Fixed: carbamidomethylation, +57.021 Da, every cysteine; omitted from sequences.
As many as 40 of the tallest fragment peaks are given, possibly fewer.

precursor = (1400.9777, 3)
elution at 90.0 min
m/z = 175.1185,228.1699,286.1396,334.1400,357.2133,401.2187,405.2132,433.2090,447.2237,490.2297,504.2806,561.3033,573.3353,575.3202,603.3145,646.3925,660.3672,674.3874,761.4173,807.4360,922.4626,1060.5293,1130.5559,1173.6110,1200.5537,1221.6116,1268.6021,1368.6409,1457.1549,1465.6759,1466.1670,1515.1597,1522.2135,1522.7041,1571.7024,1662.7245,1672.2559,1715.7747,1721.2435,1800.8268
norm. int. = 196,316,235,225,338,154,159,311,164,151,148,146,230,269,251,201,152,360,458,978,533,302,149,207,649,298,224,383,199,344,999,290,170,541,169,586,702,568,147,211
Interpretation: VKEFGISPSDIPFSQGGGSRPDLS(+79.97)PSYDYDDFSPSITR, medium, 65% or VKEFGISPSDIPFS(+79.97)QGGGSRPDLSPSYDYDDFSPSITR, very low, 10% or VKEFGISPSDIPFSQGGGS(+79.97)RPDLSPSYDYDDFSPSITR, very low, 10%
Interpreted peaks, assuming the first: y1 = 175.1185, b2 = 228.1699, EFG internal = 334.1400, b3 = 357.2133, KEF internal = 405.2132, EFGI internal = 447.2237, b4 = 504.2806, b5 = 561.3033, y5 = 573.3353, a6 = 646.3925, y6 = 660.3672, b6 = 674.3874, b7 = 761.4173, y7 = 807.4360, y8 = 922.4626, b10 = 1060.5293, b11 = 1173.6110, y10 = 1200.5537, y27-H3PO4++ = 1465.6759, y27-H3PO4++ isotope = 1466.1670, y28-H3PO4++ = 1522.2135, y28-H3PO4++ isotope = 1522.7041, y14 = 1662.7245

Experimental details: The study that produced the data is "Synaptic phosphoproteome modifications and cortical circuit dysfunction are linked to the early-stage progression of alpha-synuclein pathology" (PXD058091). Species: Mus musculus. The sample: strain: C57; material: sensorimotor cortex homogenate; treatment: alpha-synuclein preformed fibrils; time: 3 months post-injection; extract: phosphopeptide enrichment (PolyMAC). Proteins were digested with trypsin. The spectra come from Orbitrap Fusion Lumos, and fragmentation was by HCD.